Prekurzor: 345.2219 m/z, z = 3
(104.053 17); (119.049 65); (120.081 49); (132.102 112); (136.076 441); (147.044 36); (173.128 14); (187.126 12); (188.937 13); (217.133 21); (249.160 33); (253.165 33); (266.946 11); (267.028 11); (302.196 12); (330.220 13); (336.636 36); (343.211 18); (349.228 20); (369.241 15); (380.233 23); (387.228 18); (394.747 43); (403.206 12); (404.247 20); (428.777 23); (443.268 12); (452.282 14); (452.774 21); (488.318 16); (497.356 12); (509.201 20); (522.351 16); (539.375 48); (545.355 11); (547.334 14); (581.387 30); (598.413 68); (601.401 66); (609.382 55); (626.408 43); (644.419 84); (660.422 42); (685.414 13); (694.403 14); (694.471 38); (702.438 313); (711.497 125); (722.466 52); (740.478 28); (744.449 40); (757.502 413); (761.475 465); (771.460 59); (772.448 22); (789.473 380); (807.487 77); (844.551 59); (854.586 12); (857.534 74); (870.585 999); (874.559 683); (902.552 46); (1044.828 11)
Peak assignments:
m/z 132.102: y1+
m/z 488.318: y4+
m/z 601.401: y5+
m/z 757.502: y6+
m/z 870.585: y7+
m/z 217.133: b3++
m/z 702.438: b5+
m/z 789.473: b6+
m/z 902.552: b7+
m/z 740.478: y6-NH3+
m/z 685.414: b5-NH3+
m/z 343.211: b5-NH3++
m/z 771.460: b6-H2O+
m/z 772.448: b6-NH3+
m/z 443.268: b7-NH3++
m/z 249.160: a2+
m/z 761.475: a6+
m/z 874.559: a7+
m/z 539.375: internal LRIR
m/z 136.076: imm. Y
Likeliest peptide: YLRIRSLL
Match confidence: 99%
Not ruled out: -
PTMs: none
Calculated mass: 1032.6444 Da
Bond coverage: 7 of 7
Source protein: Zinc finger CCHC domain-containing protein 8 (ZCCHC8, Q6NZY4)
Measured neutral mass: 1032.644 Da
Residues the ladder does not order: none

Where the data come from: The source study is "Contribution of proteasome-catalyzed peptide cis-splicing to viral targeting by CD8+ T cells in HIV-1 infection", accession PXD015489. Sampled organism(s): Homo sapiens. Sample conditions: strain: C8166; material: T cell line cells; treatment: uninfected; extract: HLA class I-bound peptides (W6/32 immunoprecipitation). The peptides were measured without protease digestion. The measurements were made on Orbitrap Fusion Lumos.